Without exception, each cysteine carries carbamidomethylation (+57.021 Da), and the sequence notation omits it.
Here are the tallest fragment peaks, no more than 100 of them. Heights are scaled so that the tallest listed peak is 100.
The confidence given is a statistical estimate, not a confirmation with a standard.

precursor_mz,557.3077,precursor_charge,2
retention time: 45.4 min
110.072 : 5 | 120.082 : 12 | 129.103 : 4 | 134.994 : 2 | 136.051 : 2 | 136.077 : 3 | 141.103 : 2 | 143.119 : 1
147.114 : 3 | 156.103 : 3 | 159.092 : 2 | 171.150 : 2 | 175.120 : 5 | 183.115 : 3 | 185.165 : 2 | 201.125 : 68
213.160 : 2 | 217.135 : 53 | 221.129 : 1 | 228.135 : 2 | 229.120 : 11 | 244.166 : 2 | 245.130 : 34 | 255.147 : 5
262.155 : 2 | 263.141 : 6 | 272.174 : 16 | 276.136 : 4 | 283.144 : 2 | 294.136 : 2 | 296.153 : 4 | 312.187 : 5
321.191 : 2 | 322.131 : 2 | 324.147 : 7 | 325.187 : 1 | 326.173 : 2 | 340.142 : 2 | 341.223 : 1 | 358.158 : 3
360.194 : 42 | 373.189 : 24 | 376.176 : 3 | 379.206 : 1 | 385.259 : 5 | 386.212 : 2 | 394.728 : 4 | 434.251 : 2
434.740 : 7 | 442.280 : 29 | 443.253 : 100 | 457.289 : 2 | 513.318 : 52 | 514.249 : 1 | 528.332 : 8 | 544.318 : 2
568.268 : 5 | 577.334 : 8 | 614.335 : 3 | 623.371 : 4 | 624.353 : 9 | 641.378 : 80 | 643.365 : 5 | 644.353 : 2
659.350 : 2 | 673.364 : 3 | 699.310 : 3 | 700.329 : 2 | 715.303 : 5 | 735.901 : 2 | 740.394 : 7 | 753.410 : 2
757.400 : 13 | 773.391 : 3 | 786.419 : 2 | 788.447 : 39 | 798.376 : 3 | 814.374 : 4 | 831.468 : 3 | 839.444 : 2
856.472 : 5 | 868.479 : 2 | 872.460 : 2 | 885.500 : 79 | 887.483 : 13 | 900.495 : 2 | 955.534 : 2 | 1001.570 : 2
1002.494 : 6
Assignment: DIPFQAGLPR
Match probability: 99%
Alternatives: n/a
Elemental formula: C51H80N14O14
Precursor mass error: +2.7 ppm
Intensity explained: 72%
Protein match: Protein DBF4 homolog B (DBF4B, Q8NFT6)
Stretches of unproven order: D1-I2
Fragment matches: 120.082 immonium F | 175.120 y1 | 201.125 a2 | 217.135 internal-PF-CO | 229.120 b2 | 245.130 internal-PF | 255.147 y2-NH3 | 272.174 y2 | 276.136 internal-FQ | 321.191 y6^2 | 326.173 b3 | 373.189 internal-PFQ | 385.259 y3 | 386.212 y7-NH3^2 | 394.728 y7^2 | 434.740 y8-NH3^2 | 442.280 y4 | 443.253 y8^2 | 513.318 y5 | 614.335 internal-PFQAGL | 624.353 y6-NH3 | 641.378 y6 | 788.447 y7 | 868.479 y8-NH3 | 885.500 y8

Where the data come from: This one is from Homo sapiens. How were the ions fragmented? By HCD.